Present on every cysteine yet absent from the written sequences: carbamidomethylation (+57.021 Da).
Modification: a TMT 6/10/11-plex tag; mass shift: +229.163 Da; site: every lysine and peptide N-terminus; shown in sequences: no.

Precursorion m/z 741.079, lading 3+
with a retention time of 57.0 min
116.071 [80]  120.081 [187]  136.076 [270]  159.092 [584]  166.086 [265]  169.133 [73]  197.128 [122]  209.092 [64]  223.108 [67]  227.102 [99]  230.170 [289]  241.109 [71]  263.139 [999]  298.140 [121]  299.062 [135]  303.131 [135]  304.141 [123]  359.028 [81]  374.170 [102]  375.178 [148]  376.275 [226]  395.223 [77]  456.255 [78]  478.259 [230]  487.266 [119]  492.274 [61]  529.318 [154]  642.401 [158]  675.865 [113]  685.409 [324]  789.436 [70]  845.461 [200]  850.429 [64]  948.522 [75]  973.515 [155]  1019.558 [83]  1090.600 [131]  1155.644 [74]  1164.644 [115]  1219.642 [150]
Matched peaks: y(1) +F (166.086); y(2) +G (223.108); b(3) +ELG (529.318); b(4) +L (642.401); b(11)²⁺ (845.461); b(15)-H2O²⁺ (1019.558); immonium F (120.081); cleaved tag (230.170)
First choice: ELGLSDELMDKPVLGF, 0.90
Modifications: only the fixed ones | Calculated mass: 2220.2118 Da | Intensity explained: 21% | Bond coverage: 5 of 15 | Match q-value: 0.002 | Species: Oceanidesulfovibrio marinus | Observed mass: 2220.215 Da | Peptide ends: one end was not made by the enzyme | Stretches of unproven order: E1-G3, S5-K11, P12-L14

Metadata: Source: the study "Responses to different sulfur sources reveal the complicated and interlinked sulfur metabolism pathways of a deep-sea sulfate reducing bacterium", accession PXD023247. Sample organism: Oceanidesulfovibrio marinus. Sample details: run type: fraction series; strain: CS1; material: cells. Digestion protease: trypsin. Instrument and fragmentation method: Q Exactive Plus, HCD.